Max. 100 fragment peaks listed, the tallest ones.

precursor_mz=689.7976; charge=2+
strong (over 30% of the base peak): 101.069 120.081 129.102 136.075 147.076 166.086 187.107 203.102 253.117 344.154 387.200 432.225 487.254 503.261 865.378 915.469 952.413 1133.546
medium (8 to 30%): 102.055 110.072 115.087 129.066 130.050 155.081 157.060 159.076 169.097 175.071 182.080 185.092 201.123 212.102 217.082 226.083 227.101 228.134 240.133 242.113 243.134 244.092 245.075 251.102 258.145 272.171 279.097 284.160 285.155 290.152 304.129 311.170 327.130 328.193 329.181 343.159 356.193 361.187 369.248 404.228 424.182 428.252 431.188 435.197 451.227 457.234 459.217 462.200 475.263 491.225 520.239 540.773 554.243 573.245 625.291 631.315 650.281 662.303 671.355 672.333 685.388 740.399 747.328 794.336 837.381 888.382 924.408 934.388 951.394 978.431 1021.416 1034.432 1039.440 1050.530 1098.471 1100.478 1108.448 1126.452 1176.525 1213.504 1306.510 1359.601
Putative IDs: {"DYRQSSGASSSSF": "confident, 99%"}
PTMs: none; Calculated monoisotopic mass: 1377.5797 Da; Precursor mass error: +0.7 ppm; Share of listed intensity explained: 23%; Observed mass: 1377.581 Da
Marked peaks: 166.086 -> y1; 253.117 -> y2; 279.097 -> b2; 435.197 -> b3; 650.281 -> b5; 794.336 -> b7; 865.378 -> b8; 952.413 -> b9; 1039.440 -> b10; 1213.504 -> b12; 424.182 -> b8-H2O++; 934.388 -> b9-H2O; 251.102 -> a2; 837.381 -> a8; 924.408 -> a9; 101.069 -> imm(Q); 120.081 -> imm(F); 136.075 -> imm(Y)

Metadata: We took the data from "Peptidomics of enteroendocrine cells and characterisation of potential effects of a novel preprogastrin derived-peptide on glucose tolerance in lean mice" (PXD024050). The sample material stems from Mus musculus. Undigested sample; no protease applied. Instrument | Q Exactive.